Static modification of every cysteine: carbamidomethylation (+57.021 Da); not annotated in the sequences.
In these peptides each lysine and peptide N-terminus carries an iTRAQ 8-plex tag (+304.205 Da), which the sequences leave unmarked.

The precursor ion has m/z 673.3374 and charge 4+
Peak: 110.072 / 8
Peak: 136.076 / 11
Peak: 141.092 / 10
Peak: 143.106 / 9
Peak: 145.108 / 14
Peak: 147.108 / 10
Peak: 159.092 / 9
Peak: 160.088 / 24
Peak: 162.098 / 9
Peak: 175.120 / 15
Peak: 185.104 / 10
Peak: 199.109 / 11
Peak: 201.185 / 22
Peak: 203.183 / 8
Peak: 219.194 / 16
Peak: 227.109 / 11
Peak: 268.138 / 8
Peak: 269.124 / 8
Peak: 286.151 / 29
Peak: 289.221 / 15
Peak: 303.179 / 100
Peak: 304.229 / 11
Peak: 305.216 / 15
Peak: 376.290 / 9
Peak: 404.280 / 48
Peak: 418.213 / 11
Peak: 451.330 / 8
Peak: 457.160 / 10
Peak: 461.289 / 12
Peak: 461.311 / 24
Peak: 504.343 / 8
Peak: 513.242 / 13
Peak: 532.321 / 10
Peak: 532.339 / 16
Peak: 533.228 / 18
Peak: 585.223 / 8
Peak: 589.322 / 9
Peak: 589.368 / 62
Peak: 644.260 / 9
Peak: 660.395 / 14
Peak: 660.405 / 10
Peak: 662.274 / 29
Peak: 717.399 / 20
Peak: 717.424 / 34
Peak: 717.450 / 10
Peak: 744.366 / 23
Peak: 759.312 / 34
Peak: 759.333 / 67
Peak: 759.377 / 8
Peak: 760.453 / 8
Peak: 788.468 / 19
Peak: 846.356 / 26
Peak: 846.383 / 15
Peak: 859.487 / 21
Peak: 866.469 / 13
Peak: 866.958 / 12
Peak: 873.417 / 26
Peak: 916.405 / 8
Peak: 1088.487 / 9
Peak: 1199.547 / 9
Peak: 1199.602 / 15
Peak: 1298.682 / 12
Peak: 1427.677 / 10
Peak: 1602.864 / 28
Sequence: VGAGAGAAPFREVDEISPEDDQR (99%)
Mods: only the fixed ones | Chemical formula: C107[13C]7H180N33[15N]O41 | Calculated mass: 2689.3250 Da | Error: -1.7 ppm | Explained intensity: 54% | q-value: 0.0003 | Species: Mus musculus | Measured neutral mass: 2689.320 Da | Residues the ladder does not order: P9-D14, E15-I16
Labelled peaks:
175.120	y1
286.151	y2-NH3
303.179	y2
376.290	a1
404.280	b1
457.160	PEDD internal
461.311	b2
504.343	a3
532.339	b3
533.228	y4
589.368	b4
644.260	y5-H2O
660.395	b5
662.274	y5
717.424	b6
744.366	PFREVD internal
759.333	y6
788.468	b7
846.356	y7
859.487	b8
1088.487	y9
1602.864	b14

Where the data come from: Sample origin: Mus musculus. Recorded for this sample: material: cultured fibroblast cells; time: 24 h treatment; medium: DMEM with 10% fetal bovine serum; mixed in run: normal NIH-3T3 and Ras-transformed NIH-3T3 cells treated with vehicle (DMSO), geldanamycin, PU-H71 or pochoxime A. Protease for the digest: trypsin. Acquisition was done on TripleTOF 5600.